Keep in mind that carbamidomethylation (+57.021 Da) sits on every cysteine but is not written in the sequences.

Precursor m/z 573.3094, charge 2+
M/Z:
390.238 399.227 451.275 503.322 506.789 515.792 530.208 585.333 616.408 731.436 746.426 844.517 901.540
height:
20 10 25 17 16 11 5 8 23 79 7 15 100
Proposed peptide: DEGIDLLKDK (firm, 99%)
Molecular formula: C49H84N12O19 | Calculated monoisotopic mass: 1144.5976 Da | Precursor error: +5.8 ppm | Matched intensity: 96% | Backbone bonds with an ion: 7 of 9 | Order not fixed by the main ion series: K8-K10
Peak annotations: 901.540 y8, 731.436 y6, 451.275 y8^2, 616.408 y5, 390.238 y3, 503.322 y4, 506.789 y9-H2O^2, 844.517 y7, 515.792 y9^2, 399.227 int GIDL, 530.208 b5

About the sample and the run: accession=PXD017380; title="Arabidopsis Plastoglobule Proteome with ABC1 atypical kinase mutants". Source species: Arabidopsis thaliana. Recorded for this sample: strain: Col-0; time: 2.5 weeks growth; medium: soil, 16 hour photoperiod. Digested with trypsin. Run on Q Exactive.